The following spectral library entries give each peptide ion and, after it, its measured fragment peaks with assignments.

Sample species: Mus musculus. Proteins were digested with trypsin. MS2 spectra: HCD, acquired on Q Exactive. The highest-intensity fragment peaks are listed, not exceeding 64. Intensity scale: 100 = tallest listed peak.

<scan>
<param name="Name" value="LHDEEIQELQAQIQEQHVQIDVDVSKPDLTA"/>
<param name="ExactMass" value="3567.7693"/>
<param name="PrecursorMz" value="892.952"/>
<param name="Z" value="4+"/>
<mz>251.150 258.108 288.081 326.171 497.727 516.266 618.301 624.261 644.355 646.347 653.362 653.818 690.327 731.397 737.344 774.392 807.371 830.467 831.454 840.440 847.413 863.439 865.404 874.412 945.482 972.154 978.451 987.404 987.934 991.511 994.447 1003.010 1011.502 1021.484 1028.506 1039.002 1044.550 1045.534 1063.546 1068.058 1068.552 1092.553 1095.543 1107.526 1123.566 1132.568 1149.553 1150.073 1159.610 1160.588 1167.595 1178.043 1192.567 1210.544 1219.603 1223.595 1232.140 1235.602 1272.646 1290.609 1306.634 1307.633 1403.664 1434.682</mz>
<int>14 20 21 17 29 41 14 42 18 16 11 15 11 38 57 12 11 28 13 42 14 15 47 28 37 18 11 12 16 11 100 31 15 18 13 23 11 16 12 14 34 11 15 38 22 18 34 15 24 17 24 13 12 19 12 12 12 18 11 13 14 18 11 15</int>
<assignment>"b2" "internal-QE" "" "internal-PDL" "b8 2+" "y5" "b10 2+" "b5" "y6" "" "" "b11 2+" "" "y7" "b6" "b13 2+" "" "y8" "" "" "" "" "b7" "" "y9" "" "" "" "" "" "b8" "y18-NH3 2+" "y18 2+" "" "" "" "y10" "" "" "y19 2+" "y28 3+" "" "" "b9" "y20-NH3 2+" "" "" "" "" "b30 3+" "y21 2+" "" "" "" "" "" "" "b10" "y12" "" "b11" "b11 M+1" "" "b12"</assignment>
</scan>
P(correct): 0.99

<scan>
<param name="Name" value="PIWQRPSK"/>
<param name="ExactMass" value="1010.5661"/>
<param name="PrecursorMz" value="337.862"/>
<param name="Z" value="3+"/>
<mz>71.069 72.081 84.045 84.081 86.097 91.779 99.056 102.055 110.071 112.087 120.081 129.102 130.065 130.086 132.081 136.075 141.102 143.117 147.077 147.112 158.060 158.093 159.092 170.060 171.113 175.119 183.149 187.086 199.180 211.144 213.102 229.130 230.128 246.155 258.123 263.167 268.140 272.174 288.203 290.146 293.160 300.169 300.686 303.144 314.680 320.171 331.197 341.195 345.223 359.240 384.197 387.269 392.708 401.221 416.261 457.763 487.307 500.356 557.280 597.348 615.357 627.350 673.338 801.432</mz>
<int>5 15 5 29 89 5 35 5 6 6 6 13 12 9 38 7 18 6 6 11 9 6 37 17 4 37 60 48 5 9 4 11 36 5 25 6 4 8 8 4 11 5 4 5 14 4 5 4 13 11 5 4 19 36 100 14 6 8 5 4 21 5 5 9</int>
<assignment>"" "" "imm Q-NH3" "imm K-NH3" "imm L/I" "" "" "" "" "imm R-NH3" "" "y1-H2O" "" "y1-NH3" "" "" "" "" "" "y1" "" "" "imm W" "" "" "" "a2" "" "" "b2" "" "" "" "" "" "" "" "" "" "" "" "" "" "" "" "" "y3" "b5 2+" "" "" "" "" "y6-NH3 2+" "y6 2+" "" "y7 2+" "" "" "" "y5-H2O" "y5" "" "" "y6"</assignment>
</scan>
P(correct): 0.99

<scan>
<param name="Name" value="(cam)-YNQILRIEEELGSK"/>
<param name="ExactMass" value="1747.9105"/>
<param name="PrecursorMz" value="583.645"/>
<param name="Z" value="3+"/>
<mz>129.102 130.086 136.076 143.082 144.081 147.113 148.076 191.084 193.097 201.124 219.080 226.119 233.164 234.145 248.102 253.093 261.159 262.140 290.113 291.165 335.133 400.162 404.255 409.206 461.227 463.194 469.206 522.290 530.785 533.298 546.222 548.300 555.560 576.279 578.317 578.641 578.733 585.296 587.326 643.871 662.335 669.361 699.385 706.787 707.286 707.898 708.400 728.314 747.402 747.898 755.789 756.413 756.903 762.395 762.906 764.301 764.922 770.402 770.910 791.383 823.819 832.832 904.461 985.415</mz>
<int>21 24 22 22 6 27 36 15 100 6 6 5 9 8 22 8 6 12 11 14 13 5 10 13 7 5 6 12 10 5 8 9 7 5 5 11 7 8 35 26 8 11 13 13 19 34 35 6 5 9 7 15 11 7 6 33 49 10 11 5 6 11 7 5</int>
<assignment>"y1-H2O" "y1-NH3" "imm Y" "" "" "y1" "" "" "a1" "" "" "" "" "y2" "" "" "" "" "" "y3" "b2" "" "y4" "" "" "b3" "" "" "y9 2+" "y5" "" "" "" "b4" "y10-H2O 2+" "" "" "" "y10 2+" "y11 2+" "y6" "" "y12-NH3 2+" "" "" "y12 2+" "y12 2+ M+1" "" "" "" "" "y13-NH3 2+" "" "" "" "" "y13 2+" "" "" "y7" "" "" "y8" ""</assignment>
</scan>
P(correct): 0.85